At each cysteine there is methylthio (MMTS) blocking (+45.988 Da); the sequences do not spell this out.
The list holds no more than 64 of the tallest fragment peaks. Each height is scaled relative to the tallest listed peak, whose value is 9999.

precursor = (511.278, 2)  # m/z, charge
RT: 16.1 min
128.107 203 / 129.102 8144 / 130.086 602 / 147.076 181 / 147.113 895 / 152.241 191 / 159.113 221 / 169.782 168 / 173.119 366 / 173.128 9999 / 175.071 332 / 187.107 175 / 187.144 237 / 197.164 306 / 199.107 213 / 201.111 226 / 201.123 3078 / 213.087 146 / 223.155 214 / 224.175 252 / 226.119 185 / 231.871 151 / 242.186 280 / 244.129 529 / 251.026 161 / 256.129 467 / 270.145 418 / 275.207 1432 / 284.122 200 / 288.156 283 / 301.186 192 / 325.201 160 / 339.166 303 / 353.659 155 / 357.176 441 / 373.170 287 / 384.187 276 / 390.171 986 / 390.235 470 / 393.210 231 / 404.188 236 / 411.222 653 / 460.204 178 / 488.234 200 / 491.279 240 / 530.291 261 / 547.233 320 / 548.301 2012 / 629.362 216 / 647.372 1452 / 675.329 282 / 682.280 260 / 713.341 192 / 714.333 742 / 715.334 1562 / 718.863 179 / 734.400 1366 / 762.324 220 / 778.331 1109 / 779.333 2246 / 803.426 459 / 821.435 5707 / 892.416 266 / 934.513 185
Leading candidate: SLSSVGTDKK (confidence 0.99)
Chemical formula: C42H76N12O17 | Matched intensity: 74% | Backbone bonds with an ion: 9 of 9 | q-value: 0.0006 | Measured neutral mass: 1020.541 Da | Stretches of unproven order: none
What each peak is: 129.102 = y1-H2O, 130.086 = y1-NH3, 147.076 = SS-CO internal, 147.113 = y1, 159.113 = SV-CO internal, 173.128 = a2, 175.071 = SS internal, 187.107 = SV internal, 201.123 = b2, 244.129 = DK internal, 270.145 = b3-H2O, 275.207 = y2, 288.156 = b3, 357.176 = b4-H2O, 373.170 = VGTD internal, 390.235 = y3, 411.222 = y8^2+, 491.279 = y4, 530.291 = y5-H2O, 548.301 = y5, 629.362 = y6-H2O, 647.372 = y6, 734.400 = y7, 803.426 = y8-H2O, 821.435 = y8, 934.513 = y9

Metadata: Species: Marchantia polymorpha. For digestion, trypsin was used. Acquired on Orbitrap Exploris 480 with HCD.